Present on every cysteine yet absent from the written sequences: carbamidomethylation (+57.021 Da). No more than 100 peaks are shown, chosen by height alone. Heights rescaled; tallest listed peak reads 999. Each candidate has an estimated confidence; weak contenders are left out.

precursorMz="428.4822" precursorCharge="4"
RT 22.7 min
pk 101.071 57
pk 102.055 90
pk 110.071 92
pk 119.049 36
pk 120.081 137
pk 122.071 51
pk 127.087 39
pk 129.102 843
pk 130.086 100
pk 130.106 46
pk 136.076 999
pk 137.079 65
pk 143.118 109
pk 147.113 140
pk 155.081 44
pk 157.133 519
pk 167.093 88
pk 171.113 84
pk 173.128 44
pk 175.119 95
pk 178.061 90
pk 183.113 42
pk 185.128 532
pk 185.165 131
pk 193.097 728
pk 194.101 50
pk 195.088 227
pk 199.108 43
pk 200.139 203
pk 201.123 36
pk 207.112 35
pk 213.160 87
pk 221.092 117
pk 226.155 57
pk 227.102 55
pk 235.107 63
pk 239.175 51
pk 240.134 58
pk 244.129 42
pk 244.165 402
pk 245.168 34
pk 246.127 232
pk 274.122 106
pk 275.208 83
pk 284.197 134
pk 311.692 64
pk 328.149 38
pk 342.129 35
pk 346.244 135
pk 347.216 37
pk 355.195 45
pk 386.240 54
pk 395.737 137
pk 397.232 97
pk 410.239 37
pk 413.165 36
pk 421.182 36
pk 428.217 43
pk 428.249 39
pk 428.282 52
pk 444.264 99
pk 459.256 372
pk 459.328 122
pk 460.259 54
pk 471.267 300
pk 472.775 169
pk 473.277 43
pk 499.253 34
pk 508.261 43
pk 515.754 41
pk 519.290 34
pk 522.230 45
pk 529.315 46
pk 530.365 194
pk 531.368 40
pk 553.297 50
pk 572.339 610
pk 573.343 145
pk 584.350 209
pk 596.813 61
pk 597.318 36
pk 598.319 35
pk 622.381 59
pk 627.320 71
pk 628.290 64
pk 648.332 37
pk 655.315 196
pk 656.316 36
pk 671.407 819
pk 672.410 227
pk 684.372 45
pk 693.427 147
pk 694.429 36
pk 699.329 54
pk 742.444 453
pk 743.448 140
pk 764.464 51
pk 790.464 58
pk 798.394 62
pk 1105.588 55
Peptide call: GYVAKSPDEAYAIAKK
Certainty: 99%
Runners-up: none close
Molecular formula: C78H123N19O24
Monoisotopic mass: 1709.8988 Da
Precursor mass error: +0.5 ppm
Cleavages seen: 10 of 15
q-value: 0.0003
Organism: Homo sapiens
Residues whose order the peaks leave open: G1-Y2, V3-K5, P7-E9
Peak identities: Imm-E (102.055); y1-H2O (129.102); y1-NH3 (130.086); y1-H2O M+1 (130.106); Imm-Y (136.076); Imm-Y M+1 (137.079); y1 (147.113); a2 (193.097); a2 M+1 (194.101); b2 (221.092); y2 (275.208); int(PDE) (342.129); y3 (346.244); y6^2 (347.216); int(VAKS) (386.240); int(PDEA) (413.165); y4 (459.328); b5 (519.290); y5 (530.365); y5 M+1 (531.368); y10^2 (553.297); y11^2 (596.813); y11^2 M+1 (597.318); y6 (693.427); y6 M+1 (694.429); y7 (764.464); y10 (1105.588)

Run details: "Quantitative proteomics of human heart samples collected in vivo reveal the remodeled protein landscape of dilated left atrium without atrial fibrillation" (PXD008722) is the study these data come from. This sample is of Homo sapiens origin. Sample conditions: material: right atrium biopsy; clinical group: mitral valve regurgitation; fraction: 10. Proteins were subjected to digestion with trypsin. Instrument: Q Exactive, HCD.